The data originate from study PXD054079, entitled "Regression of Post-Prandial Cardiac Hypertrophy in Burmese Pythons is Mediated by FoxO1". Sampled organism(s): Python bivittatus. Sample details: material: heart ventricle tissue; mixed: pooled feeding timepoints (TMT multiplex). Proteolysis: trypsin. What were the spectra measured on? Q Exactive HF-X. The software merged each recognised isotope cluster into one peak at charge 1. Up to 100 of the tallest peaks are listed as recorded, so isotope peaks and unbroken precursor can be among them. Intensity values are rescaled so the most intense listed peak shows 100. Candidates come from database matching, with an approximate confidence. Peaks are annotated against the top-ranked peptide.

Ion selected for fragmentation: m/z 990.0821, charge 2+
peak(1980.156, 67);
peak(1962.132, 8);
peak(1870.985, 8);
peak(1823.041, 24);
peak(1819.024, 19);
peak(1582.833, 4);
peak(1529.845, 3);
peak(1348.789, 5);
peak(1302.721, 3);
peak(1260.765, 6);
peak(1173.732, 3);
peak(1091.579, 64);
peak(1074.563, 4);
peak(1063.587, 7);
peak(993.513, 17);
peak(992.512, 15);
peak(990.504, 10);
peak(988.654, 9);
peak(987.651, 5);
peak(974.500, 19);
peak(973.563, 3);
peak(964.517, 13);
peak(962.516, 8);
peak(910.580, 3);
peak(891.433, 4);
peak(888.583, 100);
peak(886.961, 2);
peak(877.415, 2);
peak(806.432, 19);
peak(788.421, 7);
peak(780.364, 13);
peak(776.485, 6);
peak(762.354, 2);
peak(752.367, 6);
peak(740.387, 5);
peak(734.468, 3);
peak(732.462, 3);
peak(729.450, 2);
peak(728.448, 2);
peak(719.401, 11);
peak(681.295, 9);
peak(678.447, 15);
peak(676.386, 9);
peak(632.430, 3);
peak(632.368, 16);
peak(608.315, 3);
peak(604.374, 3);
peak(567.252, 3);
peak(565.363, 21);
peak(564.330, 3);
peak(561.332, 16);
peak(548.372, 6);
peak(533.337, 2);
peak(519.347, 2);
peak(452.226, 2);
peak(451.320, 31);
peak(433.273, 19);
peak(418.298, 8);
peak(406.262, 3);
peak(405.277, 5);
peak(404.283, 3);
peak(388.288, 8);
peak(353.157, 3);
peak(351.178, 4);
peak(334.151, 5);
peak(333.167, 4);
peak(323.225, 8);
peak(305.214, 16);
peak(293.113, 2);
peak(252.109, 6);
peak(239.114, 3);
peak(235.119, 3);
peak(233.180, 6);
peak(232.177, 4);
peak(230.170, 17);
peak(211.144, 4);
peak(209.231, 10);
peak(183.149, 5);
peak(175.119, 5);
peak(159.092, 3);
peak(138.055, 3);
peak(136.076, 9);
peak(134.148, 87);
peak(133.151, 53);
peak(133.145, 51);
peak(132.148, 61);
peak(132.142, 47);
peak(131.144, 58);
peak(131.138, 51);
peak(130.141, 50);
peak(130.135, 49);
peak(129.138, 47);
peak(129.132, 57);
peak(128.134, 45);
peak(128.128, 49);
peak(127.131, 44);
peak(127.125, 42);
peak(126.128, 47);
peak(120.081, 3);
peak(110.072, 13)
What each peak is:
- y1, 451.320
- y2, 565.363
- y3, 678.447
- y5, 888.583
- y6, 987.651
- y7, 1173.732
- y8, 1260.765
- b1, 433.273
- b2, 561.332
- b3, 632.368
- b4, 719.401
- b5, 806.432
- b6, 992.512
- b7, 1091.579
- b5-H2O, 788.421
- b6-H2O, 974.500
- b7-NH3, 1074.563
- a1, 405.277
- a2, 533.337
- a3, 604.374
- a6, 964.517
- a7, 1063.587
- internal PL-CO, 183.149
- internal PL, 211.144
- immonium W, 159.092
- whole tag, 305.214
- reporter, 126.128
- reporter, 127.125
- reporter, 127.131
- reporter, 128.128
- reporter, 128.134
- reporter, 129.132
- reporter, 129.138
- reporter, 130.135
- reporter, 130.141
- reporter, 131.138
- reporter, 131.144
- reporter, 132.142
- reporter, 132.148
- reporter, 133.145
- reporter, 133.151
- reporter, 134.148
- b6 iso1, 993.513
Leading candidate: [+304.2071]-QQASSWVPLLNK[+304.2071]
Confidence in the match: 0.99
Other possibilities: n/a
Modified residues: a TMTpro tag on the N-terminus and a TMTpro tag on K12
Monoisotopic mass: 1978.1497 Da
Matched intensity: 76%
Cleavages seen: 10 of 11
Source protein: Secreted frizzled-related protein 1 (SFRP1, A0A9F3W1U5)
Order taken from the database: P8-L9